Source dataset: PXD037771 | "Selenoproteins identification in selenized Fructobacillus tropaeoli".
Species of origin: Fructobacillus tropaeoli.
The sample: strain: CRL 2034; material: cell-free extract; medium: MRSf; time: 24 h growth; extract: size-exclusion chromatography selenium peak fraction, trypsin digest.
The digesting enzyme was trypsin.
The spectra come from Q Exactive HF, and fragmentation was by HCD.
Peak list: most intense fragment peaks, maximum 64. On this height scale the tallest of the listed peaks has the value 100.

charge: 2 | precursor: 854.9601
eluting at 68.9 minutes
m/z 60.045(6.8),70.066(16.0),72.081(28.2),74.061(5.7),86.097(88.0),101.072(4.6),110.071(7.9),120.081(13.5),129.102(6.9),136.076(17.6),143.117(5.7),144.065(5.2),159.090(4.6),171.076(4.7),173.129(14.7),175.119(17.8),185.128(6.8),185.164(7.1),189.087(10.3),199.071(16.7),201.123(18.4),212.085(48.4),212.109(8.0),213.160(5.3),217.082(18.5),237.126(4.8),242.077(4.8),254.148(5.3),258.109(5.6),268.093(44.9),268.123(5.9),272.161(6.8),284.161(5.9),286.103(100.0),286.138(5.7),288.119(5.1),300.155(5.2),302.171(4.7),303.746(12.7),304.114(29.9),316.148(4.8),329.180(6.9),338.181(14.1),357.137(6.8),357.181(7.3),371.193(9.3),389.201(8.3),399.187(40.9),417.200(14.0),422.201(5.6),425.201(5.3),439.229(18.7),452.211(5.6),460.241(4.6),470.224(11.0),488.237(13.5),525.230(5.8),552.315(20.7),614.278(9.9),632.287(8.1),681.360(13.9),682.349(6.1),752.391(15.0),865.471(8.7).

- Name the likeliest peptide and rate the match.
  DTSLASGIVLAELTYR (confidence 99%)

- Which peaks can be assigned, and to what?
  175.119 = y1, 338.181 = y2, 439.229 = y3, 552.315 = y4, 681.360 = y5, 752.391 = y6, 865.471 = y7, 217.082 = b2, 304.114 = b3, 417.200 = b4, 488.237 = b5, 632.287 = b7, 422.201 = y3-NH3, 199.071 = b2-H2O, 286.103 = b3-H2O, 399.187 = b4-H2O, 470.224 = b5-H2O, 614.278 = b7-H2O, 189.087 = a2, 389.201 = a4, 460.241 = a5, 173.129 = internal-SL-CO, 185.128 = internal-LA, 185.164 = internal-IV-CO, 201.123 = internal-SL, 213.160 = internal-IV, 254.148 = internal-SLA-H2O, 272.161 = internal-SLA, 284.161 = internal-TSL-H2O, 302.171 = internal-TSL, 329.180 = internal-LASG, 60.045 = imm. S, 72.081 = imm. V, 74.061 = imm. T, 86.097 = imm. L/I, 136.076 = imm. Y